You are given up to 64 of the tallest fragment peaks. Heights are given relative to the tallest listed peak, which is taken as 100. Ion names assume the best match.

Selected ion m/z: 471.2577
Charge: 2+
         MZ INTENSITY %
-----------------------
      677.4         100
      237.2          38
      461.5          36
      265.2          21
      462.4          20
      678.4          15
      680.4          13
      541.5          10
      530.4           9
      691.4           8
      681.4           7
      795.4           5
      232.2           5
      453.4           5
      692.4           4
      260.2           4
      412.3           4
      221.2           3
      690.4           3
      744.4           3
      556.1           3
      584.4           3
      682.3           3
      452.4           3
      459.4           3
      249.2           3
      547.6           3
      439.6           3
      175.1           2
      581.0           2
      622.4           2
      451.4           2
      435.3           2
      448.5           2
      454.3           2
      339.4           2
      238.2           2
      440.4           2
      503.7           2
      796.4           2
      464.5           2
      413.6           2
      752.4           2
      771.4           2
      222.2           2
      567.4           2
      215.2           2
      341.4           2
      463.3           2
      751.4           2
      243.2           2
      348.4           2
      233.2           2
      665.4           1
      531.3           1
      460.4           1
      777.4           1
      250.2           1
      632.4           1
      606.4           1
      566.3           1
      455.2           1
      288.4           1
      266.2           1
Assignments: 260.2 is y2 +IK; 459.4 is y4 +QA; 530.4 is y5 +A; 677.4 is y6 +F; 265.2 is b2 +TY; 682.3 is b6; 795.4 is b7 +I; 237.2 is a2; 531.3 is y5 iso1; 678.4 is y6 iso1; 796.4 is b7 iso1
Ranked matches: {"TYFAQAIK": "98%"}
Formula: C45H68N10O12
Calculated monoisotopic mass: 940.5018 Da
Matched intensity: 51%
Bonds covered: 5 of 7
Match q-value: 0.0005
Neutral mass: 940.501 Da

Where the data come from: Sample origin: Magallana gigas. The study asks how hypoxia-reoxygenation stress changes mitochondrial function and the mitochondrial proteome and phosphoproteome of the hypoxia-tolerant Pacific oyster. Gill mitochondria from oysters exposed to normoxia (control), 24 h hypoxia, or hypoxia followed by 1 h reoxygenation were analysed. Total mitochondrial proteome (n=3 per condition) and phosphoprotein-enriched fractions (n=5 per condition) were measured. Proteins were digested with trypsin. The fragment scans are low resolution (about ±0.5 m/z).